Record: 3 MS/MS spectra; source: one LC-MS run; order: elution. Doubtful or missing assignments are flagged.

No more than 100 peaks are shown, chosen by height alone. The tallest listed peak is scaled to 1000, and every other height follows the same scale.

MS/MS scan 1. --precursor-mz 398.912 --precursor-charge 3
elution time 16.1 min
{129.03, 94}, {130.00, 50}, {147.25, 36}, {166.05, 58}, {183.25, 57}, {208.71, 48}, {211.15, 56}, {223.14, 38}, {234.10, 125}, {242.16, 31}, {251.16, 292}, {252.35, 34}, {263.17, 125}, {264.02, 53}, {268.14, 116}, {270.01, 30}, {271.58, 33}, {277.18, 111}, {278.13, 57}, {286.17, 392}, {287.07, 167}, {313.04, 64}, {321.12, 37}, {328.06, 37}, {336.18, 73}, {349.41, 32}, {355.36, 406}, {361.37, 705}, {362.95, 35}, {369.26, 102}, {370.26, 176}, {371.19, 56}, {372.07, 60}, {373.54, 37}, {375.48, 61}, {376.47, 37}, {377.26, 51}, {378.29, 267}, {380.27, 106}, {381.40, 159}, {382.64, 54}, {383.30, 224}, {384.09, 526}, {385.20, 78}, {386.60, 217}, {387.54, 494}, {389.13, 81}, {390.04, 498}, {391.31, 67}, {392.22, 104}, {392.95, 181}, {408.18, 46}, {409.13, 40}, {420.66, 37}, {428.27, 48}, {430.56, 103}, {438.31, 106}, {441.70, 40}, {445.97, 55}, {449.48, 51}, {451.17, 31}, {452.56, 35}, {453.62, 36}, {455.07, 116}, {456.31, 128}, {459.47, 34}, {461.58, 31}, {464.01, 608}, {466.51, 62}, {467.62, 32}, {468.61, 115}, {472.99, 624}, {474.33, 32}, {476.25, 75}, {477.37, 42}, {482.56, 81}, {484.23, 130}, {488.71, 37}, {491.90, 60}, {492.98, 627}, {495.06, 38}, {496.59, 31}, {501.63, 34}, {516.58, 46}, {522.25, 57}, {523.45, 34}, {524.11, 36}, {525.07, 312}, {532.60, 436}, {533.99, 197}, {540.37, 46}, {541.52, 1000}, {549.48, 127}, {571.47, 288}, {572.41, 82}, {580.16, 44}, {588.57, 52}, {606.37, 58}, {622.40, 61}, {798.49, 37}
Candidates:
  IHELEKIK[+57.0215]K	35%
  IHELEK[+57.0215]IKK	25%
Ion assignments, taking the likeliest candidate: y1-H2O (129.03); y1 (147.25); b2 (251.16); y8(3+) (361.37); b3 (380.27); p-H2O(3+) (392.95); y7(2+) (472.99); b8(2+) (525.07); y8(2+) (541.52); b5 (622.40)

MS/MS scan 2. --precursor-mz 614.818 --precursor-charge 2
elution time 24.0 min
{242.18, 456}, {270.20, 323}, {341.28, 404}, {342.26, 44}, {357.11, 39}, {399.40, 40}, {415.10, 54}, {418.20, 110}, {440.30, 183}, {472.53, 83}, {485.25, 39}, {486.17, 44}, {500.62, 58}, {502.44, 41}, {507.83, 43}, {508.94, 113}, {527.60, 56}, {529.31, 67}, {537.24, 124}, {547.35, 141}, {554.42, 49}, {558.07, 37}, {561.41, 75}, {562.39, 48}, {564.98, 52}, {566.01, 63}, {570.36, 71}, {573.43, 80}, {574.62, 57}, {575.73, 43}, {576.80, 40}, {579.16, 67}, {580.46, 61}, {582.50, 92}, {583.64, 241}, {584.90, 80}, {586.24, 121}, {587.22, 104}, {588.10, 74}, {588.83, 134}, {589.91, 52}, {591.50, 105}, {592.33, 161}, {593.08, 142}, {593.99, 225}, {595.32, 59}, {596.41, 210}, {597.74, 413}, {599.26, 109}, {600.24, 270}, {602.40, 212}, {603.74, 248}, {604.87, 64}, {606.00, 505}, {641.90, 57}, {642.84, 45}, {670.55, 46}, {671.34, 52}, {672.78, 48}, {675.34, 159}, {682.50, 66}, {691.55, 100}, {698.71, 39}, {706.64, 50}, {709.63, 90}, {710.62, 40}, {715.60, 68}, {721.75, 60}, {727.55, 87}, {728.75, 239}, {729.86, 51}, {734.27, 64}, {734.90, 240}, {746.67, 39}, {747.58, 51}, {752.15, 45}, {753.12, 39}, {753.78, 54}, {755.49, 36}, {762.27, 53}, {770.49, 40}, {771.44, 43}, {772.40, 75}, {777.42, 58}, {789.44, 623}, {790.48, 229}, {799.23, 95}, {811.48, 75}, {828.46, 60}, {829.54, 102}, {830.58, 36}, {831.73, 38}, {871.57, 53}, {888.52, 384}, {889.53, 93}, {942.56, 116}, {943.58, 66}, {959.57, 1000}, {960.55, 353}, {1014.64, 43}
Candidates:
  [+57.0215]-VLAVNQENER	60%
Ion assignments: a2 (242.18); b2 (270.20); b3 (341.28); y3 (418.20); b4 (440.30); y4-H2O (529.31); y4 (547.35); b5 (554.42); p-H2O(2+) (606.00); y5 (675.34); b6 (682.50); y6-H2O (771.44); y6-NH3 (772.40); y6 (789.44); y6 M+1 (790.48); b7 (811.48); y7 (888.52); y7 M+1 (889.53); y8 (959.57); y8 M+1 (960.55)

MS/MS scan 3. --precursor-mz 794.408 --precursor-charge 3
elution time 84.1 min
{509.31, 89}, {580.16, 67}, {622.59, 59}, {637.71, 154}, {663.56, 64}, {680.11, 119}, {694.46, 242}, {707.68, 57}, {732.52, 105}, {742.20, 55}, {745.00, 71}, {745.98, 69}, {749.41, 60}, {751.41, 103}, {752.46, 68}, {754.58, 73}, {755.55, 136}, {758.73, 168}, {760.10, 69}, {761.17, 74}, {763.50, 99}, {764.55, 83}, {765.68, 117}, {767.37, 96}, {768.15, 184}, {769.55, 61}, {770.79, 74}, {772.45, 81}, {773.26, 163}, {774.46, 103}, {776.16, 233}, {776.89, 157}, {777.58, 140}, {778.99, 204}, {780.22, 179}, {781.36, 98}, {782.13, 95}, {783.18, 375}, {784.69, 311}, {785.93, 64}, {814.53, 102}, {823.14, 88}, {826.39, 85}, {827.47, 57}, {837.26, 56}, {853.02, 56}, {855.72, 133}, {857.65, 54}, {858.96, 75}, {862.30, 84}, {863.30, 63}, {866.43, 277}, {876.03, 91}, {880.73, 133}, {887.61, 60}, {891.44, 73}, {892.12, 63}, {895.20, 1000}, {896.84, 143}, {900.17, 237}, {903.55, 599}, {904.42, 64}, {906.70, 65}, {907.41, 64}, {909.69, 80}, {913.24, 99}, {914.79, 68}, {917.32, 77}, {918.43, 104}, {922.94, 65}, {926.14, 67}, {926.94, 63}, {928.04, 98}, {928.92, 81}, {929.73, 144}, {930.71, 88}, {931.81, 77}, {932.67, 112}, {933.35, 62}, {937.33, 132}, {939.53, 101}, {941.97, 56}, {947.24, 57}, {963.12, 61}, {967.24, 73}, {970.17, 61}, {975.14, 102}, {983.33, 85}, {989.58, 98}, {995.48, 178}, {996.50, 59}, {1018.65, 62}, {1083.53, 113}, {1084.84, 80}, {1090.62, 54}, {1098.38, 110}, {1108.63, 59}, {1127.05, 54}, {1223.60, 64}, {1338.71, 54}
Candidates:
  SVTKLEK[+57.0215]SIDDLEDELYAQK	50%
  SVTKLEKSID[+57.0215]DLEDELYAQK	10%
Ion assignments, taking the likeliest candidate: y4 (509.31); b11(2+) (637.71); y6 (751.41); b13(2+) (758.73); y19(3+) (765.68); b7-NH3 (826.39); b7-NH3 M+1 (827.47); y14(2+) (862.30); y7 (866.43); b15(2+) (880.73); b16(2+) (937.33); y8 (995.48); y8 M+1 (996.50); b17(2+) (1018.65); y9-H2O (1090.62); y18(2+) (1098.38); y9 (1108.63); y10 (1223.60); y11 (1338.71)

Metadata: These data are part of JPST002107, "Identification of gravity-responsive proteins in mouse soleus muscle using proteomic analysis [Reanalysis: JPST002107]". The origin of the sample is Mus musculus. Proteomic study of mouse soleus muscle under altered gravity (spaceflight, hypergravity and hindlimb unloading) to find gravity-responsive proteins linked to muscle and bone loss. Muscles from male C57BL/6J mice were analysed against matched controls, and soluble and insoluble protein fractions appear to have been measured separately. The sample was digested using trypsin. Fragmentation by CID; spectra measured on LTQ Orbitrap Elite. Fragment tolerance: 0.5 m/z.